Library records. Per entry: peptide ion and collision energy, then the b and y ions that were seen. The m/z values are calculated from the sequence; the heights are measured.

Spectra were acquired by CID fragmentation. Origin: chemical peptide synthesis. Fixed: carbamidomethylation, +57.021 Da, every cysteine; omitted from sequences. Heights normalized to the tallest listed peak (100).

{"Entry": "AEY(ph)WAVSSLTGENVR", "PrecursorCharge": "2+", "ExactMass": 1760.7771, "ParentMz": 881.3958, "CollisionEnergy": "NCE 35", "msms": [[388.230, 14, "y(3)"], [394.717, 2, "y(7)++"], [444.117, 13, "b(3)"], [517.273, 7, "y(4)"], [531.283, 2, "y(10)++"], [566.801, 2, "y(11)++"], [574.294, 36, "y(5)"], [630.196, 9, "b(4)"], [659.841, 3, "y(12)++"], [675.342, 42, "y(6)"], [701.233, 24, "b(5)"], [781.356, 9, "y(13)++"], [788.426, 21, "y(7)"], [800.302, 59, "b(6)"], [845.877, 9, "y(14)++"], [875.458, 19, "y(8)"], [887.333, 2, "b(7)"], [962.490, 100, "y(9)"], [974.366, 4, "b(8)"], [1061.559, 30, "y(10)"], [1087.450, 9, "b(9)"], [1132.596, 19, "y(11)"], [1188.497, 14, "b(10)"], [1245.519, 5, "b(11)"], [1318.675, 11, "y(12)"], [1374.561, 14, "b(12)"], [1488.604, 3, "b(13)"], [1587.673, 12, "b(14)"]]}

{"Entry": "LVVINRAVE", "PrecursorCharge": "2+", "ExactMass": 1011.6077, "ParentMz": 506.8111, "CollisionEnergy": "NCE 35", "msms": [[148.060, 5, "y(1)"], [213.160, 34, "b(2)"], [247.129, 13, "y(2)"], [312.228, 17, "b(3)"], [318.166, 3, "y(3)"], [348.232, 3, "b(6)++"], [383.750, 17, "b(7)++"], [400.735, 17, "y(7)++"], [425.312, 11, "b(4)"], [433.285, 56, "b(8)++"], [450.269, 8, "y(8)++"], [474.267, 7, "y(4)"], [539.355, 2, "b(5)"], [588.310, 25, "y(5)"], [695.456, 6, "b(6)"], [701.394, 40, "y(6)"], [766.493, 37, "b(7)"], [800.462, 100, "y(7)"], [865.562, 57, "b(8)"], [899.531, 2, "y(8)"]]}

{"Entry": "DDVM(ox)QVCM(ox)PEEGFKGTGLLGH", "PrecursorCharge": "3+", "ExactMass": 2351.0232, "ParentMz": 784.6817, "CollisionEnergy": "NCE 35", "msms": [[326.182, 2, "y(3)"], [330.130, 3, "b(3)"], [391.730, 2, "y(8)++"], [439.266, 2, "y(4)"], [477.165, 6, "b(4)"], [493.775, 4, "y(10)++"], [496.288, 2, "y(5)"], [558.296, 4, "y(11)++"], [597.336, 3, "y(6)"], [605.224, 8, "b(5)"], [622.817, 4, "y(12)++"], [654.357, 9, "y(7)"], [671.344, 32, "y(13)++"], [704.292, 24, "b(6)"], [744.861, 27, "y(14)++"], [824.877, 100, "y(15)++"], [864.323, 6, "b(7)"], [874.411, 40, "y(16)++"], [878.355, 3, "b(15)++"], [929.520, 6, "y(9)"], [938.440, 34, "y(17)++"], [957.389, 3, "b(17)++"], [986.542, 2, "y(10)"], [1011.358, 19, "b(8)"], [1013.931, 7, "b(18)++"], [1061.492, 2, "y(19)++"], [1070.473, 1, "b(19)++"], [1098.984, 5, "b(20)++"], [1108.411, 1, "b(9)"], [1115.584, 3, "y(11)"], [1341.680, 2, "y(13)"]]}

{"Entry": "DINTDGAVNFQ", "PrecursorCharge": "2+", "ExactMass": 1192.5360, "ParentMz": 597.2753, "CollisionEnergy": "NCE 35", "msms": [[229.118, 3, "b(2)"], [294.145, 34, "y(2)"], [343.161, 7, "b(3)"], [408.188, 79, "y(3)"], [444.209, 22, "b(4)"], [507.256, 100, "y(4)"], [559.236, 22, "b(5)"], [578.293, 9, "y(5)"], [616.257, 5, "b(6)"], [635.315, 25, "y(6)"], [687.294, 85, "b(7)"], [750.342, 31, "y(7)"], [786.363, 96, "b(8)"], [851.389, 10, "y(8)"], [900.406, 33, "b(9)"], [965.432, 6, "y(9)"], [1047.474, 34, "b(10)"]]}

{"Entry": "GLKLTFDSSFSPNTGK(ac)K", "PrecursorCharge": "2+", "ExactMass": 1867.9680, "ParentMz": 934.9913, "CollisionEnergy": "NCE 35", "msms": [[299.208, 4, "b(3)"], [317.218, 3, "y(2)"], [374.240, 10, "y(3)"], [412.292, 24, "b(4)"], [431.737, 3, "b(8)++"], [460.745, 1, "y(8)++"], [475.287, 8, "y(4)"], [504.261, 2, "y(9)++"], [513.340, 15, "b(5)"], [548.787, 1, "b(10)++"], [589.330, 7, "y(5)"], [592.303, 3, "b(11)++"], [605.291, 9, "y(11)++"], [640.830, 2, "b(12)++"], [660.408, 22, "b(6)"], [686.383, 92, "y(6)"], [697.851, 3, "b(13)++"], [729.349, 7, "y(13)++"], [748.375, 2, "b(14)++"], [773.415, 75, "y(7)"], [775.435, 63, "b(7)"], [776.886, 10, "b(15)++"], [785.891, 4, "y(14)++"], [849.938, 54, "y(15)++"], [861.938, 11, "b(16)++"], [862.467, 17, "b(8)"], [906.481, 30, "y(16)++"], [920.484, 45, "y(8)"], [949.499, 7, "b(9)"], [1007.516, 37, "y(9)"], [1094.548, 100, "y(10)"], [1096.567, 40, "b(10)"], [1183.599, 56, "b(11)"], [1209.575, 64, "y(11)"], [1280.652, 5, "b(12)"], [1356.643, 64, "y(12)"], [1394.695, 7, "b(13)"], [1457.691, 72, "y(13)"], [1495.743, 10, "b(14)"], [1552.764, 7, "b(15)"], [1570.775, 38, "y(14)"], [1698.870, 2, "y(15)"], [1722.870, 8, "b(16)"]]}

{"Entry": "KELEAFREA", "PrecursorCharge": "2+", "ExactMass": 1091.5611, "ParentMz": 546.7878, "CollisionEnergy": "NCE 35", "msms": [[258.145, 9, "b(2)"], [371.229, 9, "b(3)"], [375.199, 11, "y(3)"], [437.743, 8, "b(7)++"], [482.740, 7, "y(8)++"], [500.271, 9, "b(4)"], [502.264, 21, "b(8)++"], [522.267, 24, "y(4)"], [571.309, 5, "b(5)"], [593.304, 51, "y(5)"], [718.377, 6, "b(6)"], [722.347, 50, "y(6)"], [835.431, 100, "y(7)"], [874.478, 7, "b(7)"], [964.473, 90, "y(8)"]]}

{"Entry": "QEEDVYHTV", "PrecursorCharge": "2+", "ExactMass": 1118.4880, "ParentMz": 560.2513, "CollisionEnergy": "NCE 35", "msms": [[219.134, 5, "y(2)"], [258.108, 7, "b(2)"], [356.193, 26, "y(3)"], [387.151, 3, "b(3)"], [431.701, 7, "y(7)++"], [496.222, 1, "y(8)++"], [501.712, 36, "b(8)++"], [502.178, 16, "b(4)"], [519.256, 100, "y(4)"], [601.246, 5, "b(5)"], [618.325, 32, "y(5)"], [733.352, 20, "y(6)"], [764.310, 3, "b(6)"], [862.394, 14, "y(7)"], [901.369, 4, "b(7)"]]}

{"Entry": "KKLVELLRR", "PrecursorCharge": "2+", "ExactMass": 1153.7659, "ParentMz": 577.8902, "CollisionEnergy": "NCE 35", "msms": [[175.119, 32, "y(1)"], [235.178, 2, "b(4)++"], [257.197, 8, "b(2)"], [279.198, 5, "y(4)++"], [299.700, 2, "b(5)++"], [331.220, 5, "y(2)"], [356.242, 3, "b(6)++"], [370.281, 10, "b(3)"], [393.253, 3, "y(6)++"], [412.784, 3, "b(7)++"], [444.304, 10, "y(3)"], [449.795, 34, "y(7)++"], [469.350, 19, "b(4)"], [490.834, 6, "b(8)++"], [513.843, 100, "y(8)++"], [557.388, 39, "y(4)"], [598.392, 15, "b(5)"], [686.431, 18, "y(5)"], [711.476, 10, "b(6)"], [785.499, 19, "y(6)"], [824.560, 11, "b(7)"], [898.583, 21, "y(7)"], [980.661, 77, "b(8)"], [1026.678, 16, "y(8)"]]}

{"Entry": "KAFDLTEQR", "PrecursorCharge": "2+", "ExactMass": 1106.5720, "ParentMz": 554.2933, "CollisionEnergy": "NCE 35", "msms": [[175.119, 4, "y(1)"], [200.139, 9, "b(2)"], [267.138, 1, "y(4)++"], [303.178, 66, "y(2)"], [338.687, 3, "b(6)++"], [347.208, 7, "b(3)"], [381.193, 3, "y(6)++"], [403.208, 1, "b(7)++"], [432.220, 14, "y(3)"], [454.727, 20, "y(7)++"], [462.235, 51, "b(4)"], [467.237, 4, "b(8)++"], [490.246, 3, "y(8)++"], [533.268, 53, "y(4)"], [575.319, 11, "b(5)"], [646.352, 87, "y(5)"], [676.366, 6, "b(6)"], [761.379, 49, "y(6)"], [805.409, 40, "b(7)"], [908.447, 100, "y(7)"], [933.468, 4, "b(8)"], [979.484, 93, "y(8)"]]}

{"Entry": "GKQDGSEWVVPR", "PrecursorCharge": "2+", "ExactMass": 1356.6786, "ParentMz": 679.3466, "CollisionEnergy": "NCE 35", "msms": [[272.172, 75, "y(2)"], [314.182, 13, "b(3)"], [371.240, 76, "y(3)"], [429.209, 38, "b(4)"], [470.309, 29, "y(4)"], [486.231, 5, "b(5)"], [573.263, 9, "b(6)"], [586.788, 17, "y(10)++"], [650.836, 27, "y(11)++"], [656.388, 67, "y(5)"], [702.305, 16, "b(7)"], [785.430, 34, "y(6)"], [872.462, 23, "y(7)"], [888.385, 14, "b(8)"], [929.484, 100, "y(8)"], [987.453, 51, "b(9)"], [1044.511, 77, "y(9)"], [1086.521, 90, "b(10)"], [1172.569, 65, "y(10)"], [1183.574, 4, "b(11)"]]}

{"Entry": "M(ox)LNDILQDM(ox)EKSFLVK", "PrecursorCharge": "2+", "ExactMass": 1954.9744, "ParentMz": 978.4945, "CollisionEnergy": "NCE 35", "msms": [[359.265, 4, "y(3)"], [490.197, 8, "b(4)"], [506.334, 2, "y(4)"], [593.366, 4, "y(5)"], [603.281, 13, "b(5)"], [620.816, 2, "y(10)++"], [677.358, 1, "y(11)++"], [682.315, 3, "b(11)++"], [716.365, 6, "b(6)"], [721.461, 4, "y(6)"], [725.831, 2, "b(12)++"], [733.900, 9, "y(12)++"], [791.413, 5, "y(13)++"], [799.365, 6, "b(13)++"], [844.423, 100, "b(7)"], [848.435, 15, "y(14)++"], [850.503, 11, "y(7)"], [855.907, 12, "b(14)++"], [904.977, 6, "y(15)++"], [959.450, 10, "b(8)"], [997.539, 6, "y(8)"], [1106.486, 2, "b(9)"], [1112.566, 12, "y(9)"], [1235.528, 5, "b(10)"], [1240.624, 8, "y(10)"], [1353.708, 12, "y(11)"], [1363.623, 3, "b(11)"], [1450.655, 1, "b(12)"], [1466.792, 9, "y(12)"], [1581.819, 2, "y(13)"], [1597.724, 3, "b(13)"], [1695.862, 3, "y(14)"], [1710.808, 3, "b(14)"], [1809.876, 2, "b(15)"]]}